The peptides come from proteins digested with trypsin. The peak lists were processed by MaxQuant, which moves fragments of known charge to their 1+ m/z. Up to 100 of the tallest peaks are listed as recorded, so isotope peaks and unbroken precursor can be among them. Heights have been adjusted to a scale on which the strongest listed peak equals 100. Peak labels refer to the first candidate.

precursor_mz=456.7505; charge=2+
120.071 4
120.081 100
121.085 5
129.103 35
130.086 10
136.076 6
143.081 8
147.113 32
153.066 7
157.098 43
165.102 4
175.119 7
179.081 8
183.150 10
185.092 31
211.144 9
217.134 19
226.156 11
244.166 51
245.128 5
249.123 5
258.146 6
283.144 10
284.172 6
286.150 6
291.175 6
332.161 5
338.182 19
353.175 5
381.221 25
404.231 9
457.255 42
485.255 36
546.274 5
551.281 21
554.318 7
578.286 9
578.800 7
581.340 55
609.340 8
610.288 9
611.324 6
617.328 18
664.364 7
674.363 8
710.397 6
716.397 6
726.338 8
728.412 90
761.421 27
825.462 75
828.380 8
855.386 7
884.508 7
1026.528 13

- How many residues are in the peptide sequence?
  Number of residues: 8.

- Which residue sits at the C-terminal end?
  Lysine (K).

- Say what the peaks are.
  imm. F = 120.081; y6 = 728.412; y7 = 825.462; y5 = 581.340; y2 = 244.166; a2 = 157.098; y1-H2O = 129.103; y1 = 147.113; b2 = 185.092; y3 = 381.221; int(PF-CO) = 217.134; int(SIH) = 338.182; y2-H2O = 226.156; y1-NH3 = 130.086; y7-H2O(2+) = 404.231; y6-H2O = 710.397; y5(2+) = 291.175; b3 = 332.161; int(PF) = 245.128; imm. F M+1 = 121.085

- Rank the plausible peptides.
  SPFSIHPK (confidence 0.99)

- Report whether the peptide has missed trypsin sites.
  Zero missed sites.

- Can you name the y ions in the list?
  y1, y2, y3, y5, y6 and y7.